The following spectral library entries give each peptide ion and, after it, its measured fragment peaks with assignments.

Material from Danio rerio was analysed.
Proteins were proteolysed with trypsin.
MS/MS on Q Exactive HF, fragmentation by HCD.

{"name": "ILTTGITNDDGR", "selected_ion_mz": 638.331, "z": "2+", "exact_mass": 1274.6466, "mz": [118.311, 120.082, 127.087, 129.102, 130.086, 133.043, 136.077, 143.118, 147.113, 150.833, 159.078, 159.092, 170.060, 173.129, 175.119, 185.091, 185.167, 187.087, 199.181, 201.124, 215.139, 219.116, 227.176, 232.142, 244.166, 247.108, 261.156, 264.135, 276.166, 301.444, 406.163, 450.248, 540.250, 621.338, 677.287, 678.306, 683.865, 786.478, 847.395, 948.436, 1049.479, 1050.496], "h": [7.7, 16.3, 8.7, 45.7, 15.1, 9.9, 19.3, 8.1, 31.3, 8.0, 7.9, 9.5, 41.3, 15.5, 21.3, 10.0, 8.4, 33.8, 47.0, 8.5, 10.4, 9.4, 21.1, 15.5, 8.9, 23.9, 20.8, 100.0, 8.2, 28.1, 11.7, 9.9, 8.1, 19.1, 24.5, 14.7, 12.2, 11.3, 31.0, 22.9, 46.4, 12.4], "annotation": ["", "", "", "", "", "", "", "", "", "", "", "", "", "", "y1", "", "", "", "a2", "", "", "", "b2", "y2", "", "", "", "", "", "", "", "", "", "", "y6", "", "", "", "y8", "y9", "y10", ""]}
Confidence: near certain

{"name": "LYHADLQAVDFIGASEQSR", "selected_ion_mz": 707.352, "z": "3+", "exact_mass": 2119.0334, "mz": [110.072, 120.081, 129.103, 136.076, 147.113, 171.113, 175.119, 176.845, 176.865, 213.195, 216.098, 219.077, 233.165, 235.108, 258.091, 261.159, 263.103, 271.176, 276.098, 286.141, 307.141, 330.168, 345.157, 363.127, 363.172, 364.134, 390.210, 392.230, 413.152, 414.156, 420.224, 421.215, 448.257, 456.732, 465.176, 465.707, 498.307, 519.253, 533.310, 563.782, 600.281, 606.286, 677.321, 713.363, 716.331, 717.320, 729.362, 734.344, 767.403, 798.472, 841.423, 847.429, 895.449, 912.462, 913.478, 917.448, 930.402, 939.501, 994.494, 1011.531, 1026.607, 1109.523, 1126.550, 1273.618], "h": [7.0, 33.6, 3.6, 10.0, 3.2, 4.3, 19.7, 6.9, 5.1, 9.1, 3.3, 4.4, 4.6, 5.0, 4.5, 2.8, 3.1, 6.9, 4.0, 7.0, 3.3, 4.2, 3.0, 3.6, 3.0, 5.7, 4.7, 10.7, 3.0, 3.2, 14.6, 3.2, 3.2, 7.9, 3.1, 2.8, 2.9, 4.8, 3.6, 9.8, 3.5, 15.5, 15.7, 7.3, 2.8, 3.3, 8.5, 100.0, 3.4, 2.9, 13.2, 18.4, 3.0, 21.5, 11.0, 2.9, 3.0, 20.3, 6.9, 5.0, 2.8, 13.4, 25.1, 12.3], "annotation": ["imm. H", "imm. F", "", "imm. Y", "", "int. AV", "y1", "", "", "", "int. QS", "", "int. FI-CO", "int. DF-CO", "", "int. FI", "int. DF", "", "", "int. AVD", "", "", "", "", "", "", "y3", "", "", "", "", "b7++", "", "b8++", "", "", "", "y4", "", "b10++", "b5", "y5", "y6", "b6", "y7-H2O", "y7-NH3", "", "y7", "", "", "b7", "y8", "", "b8", "", "", "", "", "y9", "b9", "", "y10", "b10", "b11"]}
Confidence: near certain